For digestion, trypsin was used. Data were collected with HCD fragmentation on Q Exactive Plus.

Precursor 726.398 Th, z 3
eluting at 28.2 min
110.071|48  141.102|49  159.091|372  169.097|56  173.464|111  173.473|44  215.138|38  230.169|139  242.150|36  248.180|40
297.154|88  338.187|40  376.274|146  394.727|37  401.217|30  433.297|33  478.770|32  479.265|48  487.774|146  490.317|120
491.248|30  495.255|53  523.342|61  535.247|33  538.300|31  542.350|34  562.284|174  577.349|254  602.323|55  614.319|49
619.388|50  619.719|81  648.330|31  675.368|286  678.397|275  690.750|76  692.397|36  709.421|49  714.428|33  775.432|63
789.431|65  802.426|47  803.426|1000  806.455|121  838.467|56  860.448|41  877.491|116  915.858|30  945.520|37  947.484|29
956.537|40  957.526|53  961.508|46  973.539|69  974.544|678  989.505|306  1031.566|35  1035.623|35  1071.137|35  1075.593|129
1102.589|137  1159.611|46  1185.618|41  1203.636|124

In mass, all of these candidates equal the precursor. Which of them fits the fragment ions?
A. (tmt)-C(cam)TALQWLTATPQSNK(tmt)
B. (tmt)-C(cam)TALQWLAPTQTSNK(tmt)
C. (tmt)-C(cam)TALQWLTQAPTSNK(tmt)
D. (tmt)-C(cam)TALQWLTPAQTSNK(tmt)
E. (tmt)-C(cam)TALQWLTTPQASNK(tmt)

(tmt)-C(cam)TALQWLTPAQTSNK(tmt), option D. b and y ions with a match: 14 for A, 13 for B, 15 for C, 17 for D and 14 for E.

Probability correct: 0.99
Peak labels: 376.274 is y(1) +K(tmt) | 490.317 is y(2) +N | 577.349 is y(3) +S | 678.397 is y(4) +T | 806.455 is y(5) +Q | 877.491 is y(6) +A | 974.544 is y(7) +P | 487.774 is y(7)²⁺ | 1075.593 is y(8) +T | 538.300 is y(8)²⁺ | 491.248 is b(2) +(tmt)-C(cam)T | 562.284 is b(3) +A | 675.368 is b(4) +L | 803.426 is b(5) +Q | 989.505 is b(6) +W | 1102.589 is b(7) +L | 1203.636 is b(8) +T | 789.431 is y(5)-NH3 | 394.727 is y(5)-H2O²⁺ | 956.537 is y(7)-H2O | 957.526 is y(7)-NH3 | 478.770 is y(7)-H2O²⁺ | 479.265 is y(7)-NH3²⁺ | 1185.618 is b(8)-H2O | 775.432 is a(5) | 961.508 is a(6) | 141.102 is PA-CO internal | 169.097 is PA internal | 215.138 is LT internal | 242.150 is LQ internal | 297.154 is PAQ internal | 401.217 is WLT internal | 159.091 is W immonium | 230.169 is cleaved tag